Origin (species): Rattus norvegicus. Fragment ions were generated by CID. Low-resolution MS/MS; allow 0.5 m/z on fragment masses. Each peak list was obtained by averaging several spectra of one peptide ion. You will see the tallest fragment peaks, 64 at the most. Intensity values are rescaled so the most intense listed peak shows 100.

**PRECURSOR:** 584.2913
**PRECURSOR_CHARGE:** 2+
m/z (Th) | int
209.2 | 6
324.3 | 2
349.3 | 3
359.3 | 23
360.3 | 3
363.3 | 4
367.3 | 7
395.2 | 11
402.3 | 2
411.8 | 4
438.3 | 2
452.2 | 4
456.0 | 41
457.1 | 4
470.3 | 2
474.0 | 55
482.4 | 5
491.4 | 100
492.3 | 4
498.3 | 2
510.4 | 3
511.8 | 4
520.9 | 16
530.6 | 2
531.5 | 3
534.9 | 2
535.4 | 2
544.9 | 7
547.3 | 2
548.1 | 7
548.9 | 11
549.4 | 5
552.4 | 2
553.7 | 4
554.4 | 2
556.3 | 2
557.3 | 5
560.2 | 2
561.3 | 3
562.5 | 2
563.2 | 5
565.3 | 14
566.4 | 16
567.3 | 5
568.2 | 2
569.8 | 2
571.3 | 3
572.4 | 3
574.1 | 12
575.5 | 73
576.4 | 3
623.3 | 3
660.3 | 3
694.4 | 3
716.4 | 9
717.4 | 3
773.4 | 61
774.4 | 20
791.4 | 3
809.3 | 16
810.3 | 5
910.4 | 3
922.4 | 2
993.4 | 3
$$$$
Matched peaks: y9++ 491.4, parent-H2O++ 575.5, y7 773.4, y8++ 456.0, y3 359.3, y7 13C 774.4, b8 809.3, y10++ 548.9, b4 395.2, y6 716.4, b6-H2O 563.2, b8 13C 810.3, b5 452.2, b10 993.4, y8 910.4, b7 694.4, b8-H2O 791.4, y6 13C 717.4, y3 13C 360.3, b9 922.4
Possible sequences: {"ADAHGELDLAR": "very high"}
Modifications: none; Molecular formula: C48H78N16O18; Calculated mass: 1166.5680 Da; Intensity explained: 62%; Protein match: Acyl-coenzyme A thioesterase 1 (Acot1, O88267); Stretches of unproven order: E6-L7